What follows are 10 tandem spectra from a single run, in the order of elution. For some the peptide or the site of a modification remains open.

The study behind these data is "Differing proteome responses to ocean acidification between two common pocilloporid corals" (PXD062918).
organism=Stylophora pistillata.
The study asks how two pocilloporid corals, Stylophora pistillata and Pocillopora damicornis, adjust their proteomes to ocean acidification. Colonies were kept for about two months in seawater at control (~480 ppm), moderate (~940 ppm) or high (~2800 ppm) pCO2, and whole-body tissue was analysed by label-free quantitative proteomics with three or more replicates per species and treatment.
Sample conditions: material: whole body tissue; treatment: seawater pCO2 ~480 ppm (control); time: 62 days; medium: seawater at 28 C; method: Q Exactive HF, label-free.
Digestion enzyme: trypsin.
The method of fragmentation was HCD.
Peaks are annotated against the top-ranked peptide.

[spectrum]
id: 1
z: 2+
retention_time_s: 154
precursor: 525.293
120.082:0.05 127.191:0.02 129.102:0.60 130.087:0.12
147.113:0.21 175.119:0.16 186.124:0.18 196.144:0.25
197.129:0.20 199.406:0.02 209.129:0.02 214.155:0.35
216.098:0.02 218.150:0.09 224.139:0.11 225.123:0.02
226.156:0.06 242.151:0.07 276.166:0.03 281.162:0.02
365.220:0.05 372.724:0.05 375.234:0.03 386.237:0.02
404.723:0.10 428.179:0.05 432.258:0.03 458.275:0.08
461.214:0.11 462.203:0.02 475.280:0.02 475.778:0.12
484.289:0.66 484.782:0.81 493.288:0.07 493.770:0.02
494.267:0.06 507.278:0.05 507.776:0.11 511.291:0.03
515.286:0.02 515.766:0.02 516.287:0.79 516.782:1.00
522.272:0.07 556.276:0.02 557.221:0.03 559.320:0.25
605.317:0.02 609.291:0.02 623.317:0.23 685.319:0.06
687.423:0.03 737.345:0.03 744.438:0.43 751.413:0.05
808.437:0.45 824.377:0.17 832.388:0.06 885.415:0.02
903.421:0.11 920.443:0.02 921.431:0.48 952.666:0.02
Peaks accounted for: 175.119 is y1; 276.166 is y2; 375.234 is y3; 522.272 is y4; 623.317 is y5; 751.413 is y6; 808.437 is y7; 404.723 is y7++; 242.151 is b2; 458.275 is y4-CH4SO; 559.320 is y5-CH4SO; 605.317 is y5-H2O; 744.438 is y7-CH4SO; 372.724 is y7-CH4SO++; 224.139 is b2-H2O; 225.123 is b2-NH3; 281.162 is b3-H2O; 511.291 is b5-NH3; 214.155 is a2; 516.287 is precursor-H2O++; 516.782 is precursor-NH3++
Possible identities:
1. QIGKTM[Oxidation]VTR [98%]
Bond coverage: 7 of 8

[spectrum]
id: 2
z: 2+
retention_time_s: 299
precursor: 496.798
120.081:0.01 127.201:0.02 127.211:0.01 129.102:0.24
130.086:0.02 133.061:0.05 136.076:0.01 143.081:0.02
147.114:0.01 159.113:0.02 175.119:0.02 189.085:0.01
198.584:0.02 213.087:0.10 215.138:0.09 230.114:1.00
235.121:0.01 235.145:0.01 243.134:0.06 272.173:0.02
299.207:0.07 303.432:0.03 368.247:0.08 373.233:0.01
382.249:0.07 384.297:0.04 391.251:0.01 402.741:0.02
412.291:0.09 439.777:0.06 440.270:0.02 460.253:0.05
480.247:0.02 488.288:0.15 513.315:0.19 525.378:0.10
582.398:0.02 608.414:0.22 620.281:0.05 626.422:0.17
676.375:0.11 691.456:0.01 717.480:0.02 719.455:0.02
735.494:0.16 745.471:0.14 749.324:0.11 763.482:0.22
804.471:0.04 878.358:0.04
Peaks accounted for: none made
Possible identities: no peptide assigned

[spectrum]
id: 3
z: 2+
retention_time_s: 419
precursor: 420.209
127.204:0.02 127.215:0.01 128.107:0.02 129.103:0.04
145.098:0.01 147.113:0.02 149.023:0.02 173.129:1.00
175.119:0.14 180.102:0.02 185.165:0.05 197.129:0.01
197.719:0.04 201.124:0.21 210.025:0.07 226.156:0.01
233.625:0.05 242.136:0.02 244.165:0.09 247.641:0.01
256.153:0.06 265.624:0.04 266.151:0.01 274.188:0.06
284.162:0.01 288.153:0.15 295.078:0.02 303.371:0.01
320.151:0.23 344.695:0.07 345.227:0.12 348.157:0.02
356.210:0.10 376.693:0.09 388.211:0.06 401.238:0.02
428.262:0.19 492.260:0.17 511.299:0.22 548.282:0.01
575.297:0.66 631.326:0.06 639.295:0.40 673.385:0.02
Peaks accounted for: 175.119 is y1; 274.188 is y2; 345.227 is y3; 492.260 is y4; 639.295 is y5; 320.151 is y5++; 376.693 is y6++; 201.124 is b2; 348.157 is b3; 428.262 is y4-CH4SO; 575.297 is y5-CH4SO; 288.153 is y5-CH4SO++; 344.695 is y6-CH4SO++; 284.162 is b3-CH4SO; 173.129 is a2; 388.211 is precursor-CH4SO++; 295.078 is int M[Oxidation]M[Oxidation]
Possible identities:
1. SLM[Oxidation]M[Oxidation]AVR [95%]
Bond coverage: 6 of 6

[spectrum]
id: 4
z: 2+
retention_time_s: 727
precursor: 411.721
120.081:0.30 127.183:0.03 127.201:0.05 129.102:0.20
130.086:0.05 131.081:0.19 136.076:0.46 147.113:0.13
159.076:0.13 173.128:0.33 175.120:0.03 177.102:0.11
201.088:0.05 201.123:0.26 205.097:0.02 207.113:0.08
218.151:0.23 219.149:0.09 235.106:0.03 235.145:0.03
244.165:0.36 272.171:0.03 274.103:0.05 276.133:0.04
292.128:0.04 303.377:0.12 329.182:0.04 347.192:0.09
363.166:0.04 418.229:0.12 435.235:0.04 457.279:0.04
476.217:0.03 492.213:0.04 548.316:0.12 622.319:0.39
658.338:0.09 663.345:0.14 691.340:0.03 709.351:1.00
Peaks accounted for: 147.113 is y1; 218.151 is y2; 347.192 is y3; 418.229 is y4; 622.319 is y6; 709.351 is y7; 201.123 is b2; 129.102 is y1-H2O; 130.086 is y1-NH3; 329.182 is y3-H2O; 691.340 is y7-H2O; 173.128 is a2; 177.102 is int GF-CO; 201.088 is int AE; 205.097 is int GF; 276.133 is int GFA; 292.128 is int SGF; 363.166 is int SGFA; 120.081 is imm. F
Possible identities:
1. ISGFAEAK [95%]
Bond coverage: 6 of 7

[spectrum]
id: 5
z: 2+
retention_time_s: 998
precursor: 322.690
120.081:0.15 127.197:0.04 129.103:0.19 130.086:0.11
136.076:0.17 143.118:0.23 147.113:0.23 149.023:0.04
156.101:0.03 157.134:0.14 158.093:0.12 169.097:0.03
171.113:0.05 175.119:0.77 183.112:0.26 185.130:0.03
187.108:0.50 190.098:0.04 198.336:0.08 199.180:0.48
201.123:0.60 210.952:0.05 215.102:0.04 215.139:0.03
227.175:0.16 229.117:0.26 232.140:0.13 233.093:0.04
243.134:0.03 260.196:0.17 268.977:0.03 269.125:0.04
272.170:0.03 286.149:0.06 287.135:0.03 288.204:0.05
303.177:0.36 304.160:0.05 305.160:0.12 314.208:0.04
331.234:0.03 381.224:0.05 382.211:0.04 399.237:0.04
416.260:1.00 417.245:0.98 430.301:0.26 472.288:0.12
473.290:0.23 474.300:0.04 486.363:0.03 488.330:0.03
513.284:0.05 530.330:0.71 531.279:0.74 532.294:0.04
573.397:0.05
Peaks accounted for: none made
Possible identities: no peptide assigned

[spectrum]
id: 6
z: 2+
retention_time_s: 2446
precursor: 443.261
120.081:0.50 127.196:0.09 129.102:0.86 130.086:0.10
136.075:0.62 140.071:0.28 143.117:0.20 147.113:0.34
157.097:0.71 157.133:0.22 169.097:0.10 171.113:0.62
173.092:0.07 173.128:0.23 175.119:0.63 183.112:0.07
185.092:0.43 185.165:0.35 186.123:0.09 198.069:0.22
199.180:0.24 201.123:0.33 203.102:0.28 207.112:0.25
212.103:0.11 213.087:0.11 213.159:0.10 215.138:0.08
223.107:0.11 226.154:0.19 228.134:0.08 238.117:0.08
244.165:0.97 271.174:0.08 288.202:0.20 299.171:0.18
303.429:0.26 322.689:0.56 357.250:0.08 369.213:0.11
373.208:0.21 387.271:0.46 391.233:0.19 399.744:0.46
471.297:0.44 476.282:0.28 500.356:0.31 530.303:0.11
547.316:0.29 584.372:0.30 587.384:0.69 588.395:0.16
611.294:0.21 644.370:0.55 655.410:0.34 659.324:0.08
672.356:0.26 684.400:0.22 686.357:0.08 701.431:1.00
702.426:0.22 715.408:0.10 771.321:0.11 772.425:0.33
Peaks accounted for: 175.119 is y1; 476.282 is y4; 547.316 is y5; 644.370 is y6; 322.689 is y6++; 715.408 is y7; 772.425 is y8; 171.113 is b2; 143.117 is a2
Possible identities:
1. LGAPALTSR [95%]
Bond coverage: 6 of 8

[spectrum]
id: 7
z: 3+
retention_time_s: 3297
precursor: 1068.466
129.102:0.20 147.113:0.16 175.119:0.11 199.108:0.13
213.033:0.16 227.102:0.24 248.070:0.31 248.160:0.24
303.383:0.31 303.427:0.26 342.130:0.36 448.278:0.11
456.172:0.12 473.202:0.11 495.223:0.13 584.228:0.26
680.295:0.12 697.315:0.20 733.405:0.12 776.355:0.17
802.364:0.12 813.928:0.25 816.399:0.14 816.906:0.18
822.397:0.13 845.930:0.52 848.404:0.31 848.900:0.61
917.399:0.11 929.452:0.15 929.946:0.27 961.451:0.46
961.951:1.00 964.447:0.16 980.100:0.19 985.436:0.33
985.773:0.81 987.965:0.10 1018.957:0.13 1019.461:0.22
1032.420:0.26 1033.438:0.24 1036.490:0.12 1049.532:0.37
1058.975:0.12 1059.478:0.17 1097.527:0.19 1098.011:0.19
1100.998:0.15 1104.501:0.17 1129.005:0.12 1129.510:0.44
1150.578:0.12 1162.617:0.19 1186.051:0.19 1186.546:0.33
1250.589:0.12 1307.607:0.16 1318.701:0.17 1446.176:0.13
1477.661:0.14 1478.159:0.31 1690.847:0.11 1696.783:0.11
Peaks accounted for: none made
Possible identities: unassigned

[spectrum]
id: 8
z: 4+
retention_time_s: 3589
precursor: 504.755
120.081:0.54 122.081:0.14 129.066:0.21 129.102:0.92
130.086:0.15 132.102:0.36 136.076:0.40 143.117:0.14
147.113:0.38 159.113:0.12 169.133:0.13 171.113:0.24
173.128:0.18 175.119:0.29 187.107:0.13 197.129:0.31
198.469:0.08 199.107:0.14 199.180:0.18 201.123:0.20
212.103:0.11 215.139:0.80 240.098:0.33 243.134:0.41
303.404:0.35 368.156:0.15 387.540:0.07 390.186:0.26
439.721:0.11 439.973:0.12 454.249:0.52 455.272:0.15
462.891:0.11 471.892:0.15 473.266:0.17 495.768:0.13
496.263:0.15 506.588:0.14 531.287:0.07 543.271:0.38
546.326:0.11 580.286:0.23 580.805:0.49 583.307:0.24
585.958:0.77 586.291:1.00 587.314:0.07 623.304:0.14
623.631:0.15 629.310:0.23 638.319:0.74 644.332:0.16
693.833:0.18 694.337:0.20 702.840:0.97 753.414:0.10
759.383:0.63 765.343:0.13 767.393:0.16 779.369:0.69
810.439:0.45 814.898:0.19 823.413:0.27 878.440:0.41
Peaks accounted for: none made
Possible identities: no reliable match

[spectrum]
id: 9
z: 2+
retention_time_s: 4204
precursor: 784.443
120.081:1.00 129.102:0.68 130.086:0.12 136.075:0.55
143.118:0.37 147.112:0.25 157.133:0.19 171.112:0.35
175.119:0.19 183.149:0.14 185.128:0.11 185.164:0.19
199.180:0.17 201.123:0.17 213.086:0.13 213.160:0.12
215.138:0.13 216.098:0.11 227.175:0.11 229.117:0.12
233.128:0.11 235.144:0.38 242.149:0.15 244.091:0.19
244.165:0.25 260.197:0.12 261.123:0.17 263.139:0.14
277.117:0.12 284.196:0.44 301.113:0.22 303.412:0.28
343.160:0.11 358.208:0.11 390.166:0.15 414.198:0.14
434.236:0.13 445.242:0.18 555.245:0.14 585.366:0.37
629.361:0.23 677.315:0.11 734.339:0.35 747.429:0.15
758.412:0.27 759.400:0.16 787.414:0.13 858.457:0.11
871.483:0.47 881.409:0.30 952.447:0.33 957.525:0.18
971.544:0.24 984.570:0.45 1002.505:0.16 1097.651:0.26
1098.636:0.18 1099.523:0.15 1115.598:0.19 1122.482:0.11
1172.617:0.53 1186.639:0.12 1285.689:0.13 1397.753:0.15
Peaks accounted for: none made
Possible identities: unidentified

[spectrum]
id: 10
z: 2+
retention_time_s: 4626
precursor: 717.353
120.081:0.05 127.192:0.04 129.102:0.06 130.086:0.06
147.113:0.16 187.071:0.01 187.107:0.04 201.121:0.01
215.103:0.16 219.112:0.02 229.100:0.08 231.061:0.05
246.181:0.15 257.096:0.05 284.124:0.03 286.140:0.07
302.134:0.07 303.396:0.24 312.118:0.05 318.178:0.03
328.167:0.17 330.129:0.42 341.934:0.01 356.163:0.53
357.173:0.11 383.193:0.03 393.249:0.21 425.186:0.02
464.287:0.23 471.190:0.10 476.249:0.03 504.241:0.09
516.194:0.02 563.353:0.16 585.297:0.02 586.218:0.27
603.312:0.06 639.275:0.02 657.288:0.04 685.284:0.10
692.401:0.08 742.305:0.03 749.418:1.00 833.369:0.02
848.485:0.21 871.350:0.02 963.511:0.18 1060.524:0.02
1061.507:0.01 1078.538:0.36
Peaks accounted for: none made
Possible identities: no reliable match